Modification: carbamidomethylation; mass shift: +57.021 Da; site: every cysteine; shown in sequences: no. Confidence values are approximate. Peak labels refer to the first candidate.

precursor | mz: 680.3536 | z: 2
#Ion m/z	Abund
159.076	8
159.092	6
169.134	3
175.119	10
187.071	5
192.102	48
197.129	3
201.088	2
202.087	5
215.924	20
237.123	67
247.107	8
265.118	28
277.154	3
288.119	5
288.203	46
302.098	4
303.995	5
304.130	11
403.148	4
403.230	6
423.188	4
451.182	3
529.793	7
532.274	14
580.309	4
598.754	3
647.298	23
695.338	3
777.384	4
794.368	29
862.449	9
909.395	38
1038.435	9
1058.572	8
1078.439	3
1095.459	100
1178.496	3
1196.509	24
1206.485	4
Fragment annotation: 862.45 -> y(8), 1058.57 -> y(10), 529.79 -> y(10)++, 580.31 -> y(11)++, 201.09 -> b(2)
Leading candidate: EATPVEVVSAETK (high)
Intensity explained: 5%
Bonds covered: 3 of 12
Source protein: Centrosomal protein 170B (CEP170B, G3X6H0)
Protein's organism: Bos taurus
Measured neutral mass: 1358.693 Da
Order not shown by the fragments: E1-A2, P4-V5, E6-K13

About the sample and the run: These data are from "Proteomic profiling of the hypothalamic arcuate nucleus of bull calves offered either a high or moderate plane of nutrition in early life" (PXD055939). The specimen is from Bos taurus. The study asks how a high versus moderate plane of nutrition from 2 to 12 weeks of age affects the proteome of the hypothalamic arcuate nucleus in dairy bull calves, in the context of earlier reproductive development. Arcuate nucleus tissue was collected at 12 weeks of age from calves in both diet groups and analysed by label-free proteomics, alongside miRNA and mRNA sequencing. The sample: material: hypothalamic arcuate nucleus. The enzyme used for digestion was trypsin. Note that the data were acquired on Q Exactive HF with HCD fragmentation.